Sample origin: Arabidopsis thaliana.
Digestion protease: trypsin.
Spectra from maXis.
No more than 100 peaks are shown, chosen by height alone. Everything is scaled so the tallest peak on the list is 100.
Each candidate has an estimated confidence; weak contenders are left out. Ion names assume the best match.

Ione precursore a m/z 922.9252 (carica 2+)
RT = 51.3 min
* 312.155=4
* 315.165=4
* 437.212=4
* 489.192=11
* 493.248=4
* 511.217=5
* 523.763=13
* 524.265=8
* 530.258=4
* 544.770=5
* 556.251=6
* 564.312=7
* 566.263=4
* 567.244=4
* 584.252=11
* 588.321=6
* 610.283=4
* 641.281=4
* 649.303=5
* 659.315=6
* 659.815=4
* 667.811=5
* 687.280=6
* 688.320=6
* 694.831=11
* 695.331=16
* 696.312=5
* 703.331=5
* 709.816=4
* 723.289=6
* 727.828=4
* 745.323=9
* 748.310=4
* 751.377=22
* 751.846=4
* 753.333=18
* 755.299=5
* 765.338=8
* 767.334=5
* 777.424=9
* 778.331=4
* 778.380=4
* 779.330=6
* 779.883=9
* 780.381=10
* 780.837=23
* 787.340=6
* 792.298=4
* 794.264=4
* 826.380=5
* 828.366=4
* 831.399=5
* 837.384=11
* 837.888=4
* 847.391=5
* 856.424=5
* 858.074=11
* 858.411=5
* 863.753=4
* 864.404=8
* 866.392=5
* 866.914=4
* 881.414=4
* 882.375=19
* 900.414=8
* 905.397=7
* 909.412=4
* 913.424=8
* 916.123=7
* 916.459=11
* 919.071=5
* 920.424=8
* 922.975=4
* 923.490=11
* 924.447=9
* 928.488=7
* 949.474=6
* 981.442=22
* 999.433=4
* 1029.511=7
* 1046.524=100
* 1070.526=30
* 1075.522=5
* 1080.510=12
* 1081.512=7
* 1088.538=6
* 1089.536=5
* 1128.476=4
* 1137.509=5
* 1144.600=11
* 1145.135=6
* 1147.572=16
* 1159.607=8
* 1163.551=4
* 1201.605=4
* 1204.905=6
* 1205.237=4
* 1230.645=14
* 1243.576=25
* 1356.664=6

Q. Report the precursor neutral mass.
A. 1843.836 Da, the result of (m/z minus 1.00728) times 2.

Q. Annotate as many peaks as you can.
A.
mz,ion
437.21,y3+ +FDR
696.31,y5+ +MQ
753.33,y6+ +G
882.38,y7+ +E
981.44,y8+ +V
1080.51,y9+ +V
1243.58,y10+ +Y
1356.66,y11+ +L
489.19,b5+
765.34,b7+ +LY
864.40,b8+ +V
748.31,b7-NH3+
1081.51,y9+ iso1

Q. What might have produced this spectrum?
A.
- SAENSLYVVEGMQFDR [confident, 99%]

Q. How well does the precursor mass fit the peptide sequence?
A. The calculated m/z comes out at 922.9278, for an error of -2.8 ppm.

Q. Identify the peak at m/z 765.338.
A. m/z 765.338 is assigned as b7+, that is, the first 7 residues (SAENSLY), charge 1+.

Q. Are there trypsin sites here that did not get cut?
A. Zero.